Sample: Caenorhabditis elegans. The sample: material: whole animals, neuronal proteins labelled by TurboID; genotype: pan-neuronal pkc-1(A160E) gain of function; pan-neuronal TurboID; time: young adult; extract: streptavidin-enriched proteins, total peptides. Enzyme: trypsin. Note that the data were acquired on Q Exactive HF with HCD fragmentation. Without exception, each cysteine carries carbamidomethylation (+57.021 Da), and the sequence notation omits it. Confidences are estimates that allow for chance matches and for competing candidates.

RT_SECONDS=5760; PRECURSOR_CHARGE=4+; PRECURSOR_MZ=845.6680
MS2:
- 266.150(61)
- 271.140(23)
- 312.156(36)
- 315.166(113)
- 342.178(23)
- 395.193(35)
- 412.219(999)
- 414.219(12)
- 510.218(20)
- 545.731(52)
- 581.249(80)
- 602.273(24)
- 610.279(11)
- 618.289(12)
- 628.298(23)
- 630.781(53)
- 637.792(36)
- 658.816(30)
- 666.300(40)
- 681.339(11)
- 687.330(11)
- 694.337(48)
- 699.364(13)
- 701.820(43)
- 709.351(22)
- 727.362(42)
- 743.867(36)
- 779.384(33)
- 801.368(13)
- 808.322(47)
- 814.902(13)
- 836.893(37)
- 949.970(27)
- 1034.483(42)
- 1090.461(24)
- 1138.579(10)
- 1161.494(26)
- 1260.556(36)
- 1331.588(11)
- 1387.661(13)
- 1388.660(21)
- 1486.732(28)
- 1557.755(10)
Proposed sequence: IIPGANHESDPNAAVAAAQAASGQPVDTTGGVPPAQ
Estimated confidence: highly likely, 90%
PTMs: none | Mass error: -0.3 ppm | Matched intensity: 71% | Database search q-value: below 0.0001 | Protein: Antitoxin (tpan-1, Q9XXE2) | Residues: 41-76 | Precursor neutral mass: 3378.643 Da | Residues whose order the peaks leave open: I1-D10, P11-A13, A18-A20, A21-Q24, P25-V32, P34-Q36
Assigned peaks: 315.166 -> y3 +PAQ, 412.219 -> y4 +P, 1138.579 -> y12, 1034.483 -> b10, 658.816 -> b13^2 +PNA, 1387.661 -> b14 +A, 694.337 -> b14^2, 1486.732 -> b15 +V, 743.867 -> b15^2, 1557.755 -> b16 +A, 779.384 -> b16^2, 814.902 -> b17^2 +A, 949.970 -> b20^2 +AQA, 395.193 -> y4-NH3, 709.351 -> y8-NH3, 266.150 -> int. PPA, 271.140 -> int. AAQ, 312.156 -> int. PVD, 342.178 -> int. AAAQ, 1388.660 -> b14 13C